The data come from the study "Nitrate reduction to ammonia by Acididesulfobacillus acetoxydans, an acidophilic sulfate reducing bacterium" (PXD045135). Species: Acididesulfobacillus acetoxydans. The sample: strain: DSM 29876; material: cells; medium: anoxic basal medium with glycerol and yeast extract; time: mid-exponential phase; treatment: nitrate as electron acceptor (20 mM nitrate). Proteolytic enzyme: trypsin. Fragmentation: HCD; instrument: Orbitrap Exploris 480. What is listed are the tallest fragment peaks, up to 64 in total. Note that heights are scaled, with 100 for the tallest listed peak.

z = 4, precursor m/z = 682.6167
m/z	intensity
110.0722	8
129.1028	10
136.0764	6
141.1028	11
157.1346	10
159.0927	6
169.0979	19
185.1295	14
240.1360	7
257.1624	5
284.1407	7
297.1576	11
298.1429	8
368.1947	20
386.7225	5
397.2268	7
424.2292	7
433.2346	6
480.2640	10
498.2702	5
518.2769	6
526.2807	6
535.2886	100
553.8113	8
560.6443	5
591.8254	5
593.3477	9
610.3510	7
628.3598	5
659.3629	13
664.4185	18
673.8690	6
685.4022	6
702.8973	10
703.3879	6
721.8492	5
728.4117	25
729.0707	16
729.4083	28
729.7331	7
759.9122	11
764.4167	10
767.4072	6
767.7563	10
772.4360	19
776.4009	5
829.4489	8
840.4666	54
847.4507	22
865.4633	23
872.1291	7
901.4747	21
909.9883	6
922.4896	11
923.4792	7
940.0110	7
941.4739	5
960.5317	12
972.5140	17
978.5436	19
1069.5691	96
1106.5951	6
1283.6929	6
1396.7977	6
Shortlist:
* IAGWDPEKVNVNGGAIALGHPIGASGAR - 0.90
Mods: none; Calculated monoisotopic mass: 2726.4252 Da; Precursor error: +4.6 ppm; Explained intensity: 29%; Backbone bonds with an ion: 13 of 27; Source protein: Acetyl-CoA acetyltransferase (DEACI_1115, A0A8S0WEZ2); Protein positions: 330-357; Protein's organism: Acididesulfobacillus acetoxydans
Marked peaks:
y23 3+ M+1	729.4083
y8	728.4117
y9	865.4633
y9-H2O	847.4507
y23 3+	729.0707
b2	185.1295
y17 2+	759.9122
y10	922.4896
y16 2+	702.8973
a2	157.1346
immonium H	110.0722
y25 3+	829.4489
y12 2+	553.8113
y13 2+	610.3510
y9-H2O 2+	424.2292
y27 3+	872.1291
b19-NH3 2+	923.4792
y24 3+	767.4072
y9 2+	433.2346
immonium W	159.0927
y12	1106.5951
y6	518.2769
Looks chimeric with: APAQPWLTIPAESGVRPEK [z=3] - b2 169.0979, b3 240.1360, b4 368.1947, y6 685.4022, b7 764.4167, y7 772.4360, y8 901.4747, y9 972.5140, b9 978.5436, y10 1069.5691